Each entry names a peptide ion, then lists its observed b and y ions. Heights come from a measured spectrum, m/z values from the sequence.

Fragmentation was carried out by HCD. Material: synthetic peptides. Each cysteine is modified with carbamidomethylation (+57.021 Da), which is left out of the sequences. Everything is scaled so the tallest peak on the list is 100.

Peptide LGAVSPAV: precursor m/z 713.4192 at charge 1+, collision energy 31
171.1128	9	b2
189.1234	9	y2
242.1499	24	b3
286.1761	100	y3
341.2183	5	b4
373.2082	49	y4
428.2504	12	b5
525.3031	4	b6
596.3402	6	b7

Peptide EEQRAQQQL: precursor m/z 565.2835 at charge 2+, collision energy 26
132.1019	12	y1
259.0925	11	b2
260.1605	35	y2
388.2191	12	y3
435.7068	25	b7^2
499.7361	33	b8^2
543.2521	18	b4
614.2892	16	b5
742.3478	74	b6
870.4064	100	b7
998.4650	11	b8

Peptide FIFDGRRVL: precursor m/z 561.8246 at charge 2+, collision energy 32
132.1019	8	y1
261.1598	30	b2
272.1899	1	y4^2
300.7007	100	y5^2
358.2141	5	y6^2
387.2714	7	y3
431.7483	17	y7^2
446.7430	18	b7^2
488.2903	8	y8^2
496.2773	3	b8^2
523.2551	2	b4

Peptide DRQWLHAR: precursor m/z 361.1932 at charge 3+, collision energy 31
175.1190	40	y1
192.1111	35	y3^2
246.1561	54	y2
248.6532	4	y4^2
272.1353	22	b2
293.6403	4	b4^2
383.2150	100	y3
400.1939	40	b3
496.2990	22	y4
586.2732	37	b4
682.3784	2	y5
699.3573	9	b5